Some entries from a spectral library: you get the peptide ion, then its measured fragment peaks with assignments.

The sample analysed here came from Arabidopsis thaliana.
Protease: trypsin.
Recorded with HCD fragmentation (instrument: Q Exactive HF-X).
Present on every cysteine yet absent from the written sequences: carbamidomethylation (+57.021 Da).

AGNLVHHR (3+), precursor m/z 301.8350
```
* 110.072 100 immonium H
* 449.236 91 y3
* 175.119 80 y1
* 172.072 57 internal GN
* 548.306 50 y4
* 283.049 41
* 225.122 39 y3(2+)
* 312.177 38 y2
* 102.092 34
* 197.997 24
* 285.155 24 internal GNL
* 172.989 24
* 228.008 23
* 129.066 22 b2
* 212.013 20
* 101.071 19 a2
* 200.139 18
* 284.074 17
* 127.050 17
* 274.656 15 y4(2+)
* 661.388 15 y5
* 155.045 15
* 240.135 15
* 216.999 15
* 558.291 15
* 156.076 14
* 189.992 14
* 170.002 14
* 285.008 13
* 245.079 13
* 213.043 13
* 185.165 13
* 339.203 12
* 185.997 12
* 232.003 12
* 275.125 12 internal HH
* 331.198 12 y5(2+)
* 112.087 11 immonium R-NH3
* 204.008 10
* 191.972 10
* 295.152 10 y2-NH3
* 113.964 10
* 228.032 10
* 188.013 9
* 111.044 9
* 305.013 9
* 129.102 9
* 216.008 9
* 185.012 8
* 191.036 8
* 158.995 8
* 230.024 8
* 432.210 8 y3-NH3
* 214.015 8
* 279.648 8
* 416.729 8 y7(2+)
* 132.958 7
* 347.167 7
* 191.001 7
* 213.992 7
* 142.979 7
* 189.006 7
* 371.195 7
* 257.161 7
```
Reliability: 0.99

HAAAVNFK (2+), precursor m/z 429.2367
```
* 359.028 100
* 110.072 28 immonium H
* 149.045 20
* 341.018 19
* 167.056 15
* 120.081 11 immonium F
* 209.104 9 b2
* 129.102 8 y1-H2O
* 175.119 6
* 117.103 6
* 147.113 6 y1
* 181.109 5 a2
* 225.043 5
* 275.125 4
* 294.181 4 y2
* 130.087 4 y1-NH3
* 630.315 4
* 211.109 3
* 156.077 3
* 316.061 3
* 324.988 3
* 342.998 3
* 450.246 3 b5
* 351.176 3 b4
* 228.134 3
* 299.135 2
* 212.102 2
* 136.076 2
* 564.289 2 b6
* 404.204 2
* 720.404 2 y7
* 649.369 2 y6
* 194.081 2
* 586.328 2
* 600.306 2
* 408.228 2 y3
* 115.087 2
* 214.118 2 internal AAA
* 358.219 2
* 150.045 2
* 384.224 1
* 280.140 1 b3
* 112.087 1
* 262.128 1 b3-H2O
* 398.689 1
* 281.124 1
* 155.081 1
* 143.118 1
* 411.214 1
* 347.168 1
* 598.290 1
* 410.207 1
* 149.032 1
* 356.192 1 internal AAVN
* 234.124 1
* 489.281 1 y4-H2O
* 395.200 1
* 632.305 1
* 503.254 1
```
Reliability: 0.99

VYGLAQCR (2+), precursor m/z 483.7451
```
* 136.076 100 immonium Y
* 704.353 86 y6
* 592.270 80
* 732.329 58
* 143.118 57
* 175.119 50 y1
* 235.145 48 a2
* 171.113 36
* 505.237 32
* 796.327 29
* 534.246 29 y4
* 867.396 27
* 803.367 25
* 418.206 20
* 228.135 20
* 129.103 20
* 347.168 17
* 174.161 16
* 124.040 14
* 205.065 13
* 574.260 11
* 188.038 11
* 110.072 11
* 320.162 11 b3
* 263.139 11 b2
* 366.668 11
* 152.071 10
* 120.081 10
* 158.093 10 y1-NH3
* 647.331 9 y5
* 463.209 9 y3
* 318.123 8 y2-NH3
* 147.113 8
* 675.307 7
* 272.136 7
* 402.187 7
* 129.066 6
* 104.054 6
* 141.066 6
* 130.087 6
* 739.306 6
* 102.056 6
* 112.087 5 immonium R-NH3
* 276.103 5
* 113.072 5
* 389.662 5
* 370.156 5
* 159.077 5
* 468.257 5
* 687.328 5 y6-NH3
* 221.092 5
* 335.149 5 y2
* 357.663 5
* 361.154 5
* 127.087 4
* 393.181 4
* 212.103 4
* 556.252 4
* 575.252 4
* 338.153 4
* 175.073 4
* 446.183 4 y3-NH3
* 101.072 4 immonium Q
* 187.145 4
```
Reliability: 0.99